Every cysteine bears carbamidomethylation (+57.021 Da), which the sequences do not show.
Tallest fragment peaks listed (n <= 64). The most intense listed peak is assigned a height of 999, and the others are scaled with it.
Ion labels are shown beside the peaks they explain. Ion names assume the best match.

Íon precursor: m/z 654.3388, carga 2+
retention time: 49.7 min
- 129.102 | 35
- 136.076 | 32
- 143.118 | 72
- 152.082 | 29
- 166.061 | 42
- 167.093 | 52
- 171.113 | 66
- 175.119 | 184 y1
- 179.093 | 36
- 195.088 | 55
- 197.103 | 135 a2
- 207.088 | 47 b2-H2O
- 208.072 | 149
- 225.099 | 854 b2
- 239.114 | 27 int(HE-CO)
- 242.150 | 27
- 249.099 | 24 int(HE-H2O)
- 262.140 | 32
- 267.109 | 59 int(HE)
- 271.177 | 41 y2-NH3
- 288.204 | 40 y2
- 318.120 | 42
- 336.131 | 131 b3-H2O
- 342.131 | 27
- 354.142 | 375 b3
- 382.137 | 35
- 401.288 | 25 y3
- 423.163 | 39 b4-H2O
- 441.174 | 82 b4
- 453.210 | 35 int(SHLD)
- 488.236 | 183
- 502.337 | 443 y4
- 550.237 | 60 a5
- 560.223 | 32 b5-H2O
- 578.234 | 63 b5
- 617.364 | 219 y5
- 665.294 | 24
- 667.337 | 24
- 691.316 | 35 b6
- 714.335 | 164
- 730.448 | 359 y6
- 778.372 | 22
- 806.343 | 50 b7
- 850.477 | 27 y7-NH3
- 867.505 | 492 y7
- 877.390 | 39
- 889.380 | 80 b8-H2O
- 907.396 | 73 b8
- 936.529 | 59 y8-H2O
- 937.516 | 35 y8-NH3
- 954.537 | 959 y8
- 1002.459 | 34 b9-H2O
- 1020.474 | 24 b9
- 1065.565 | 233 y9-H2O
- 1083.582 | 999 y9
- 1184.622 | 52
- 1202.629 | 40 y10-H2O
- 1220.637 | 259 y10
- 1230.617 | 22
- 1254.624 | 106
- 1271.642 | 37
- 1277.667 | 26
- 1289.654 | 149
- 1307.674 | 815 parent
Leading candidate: SHESHLDTLLR
Confidence in the match: 0.99
Monoisotopic mass: 1306.6630 Da; Error: +0.1 ppm; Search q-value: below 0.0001; Source protein: Aminopeptidase (g.39303, A0A1B6FHQ9); Position in protein: 747-757; Residues whose order the peaks leave open: none
Likely also present: GLASTYPEPEDK (2+, m/z 653.81): 171.113 b2; 242.150 b3; 262.140 y2; 488.236 y4; 714.335 y6; 877.390 y7

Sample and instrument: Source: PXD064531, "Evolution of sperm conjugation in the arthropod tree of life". Sample details: organism: Cuerna striata; material: spermatostyles (pooled from several males); extract: SDS-PAGE gel slice, in-gel tryptic digest; fraction: gel slice 2. Peptides were produced with trypsin as the protease. Acquisition was done on Orbitrap Fusion Lumos.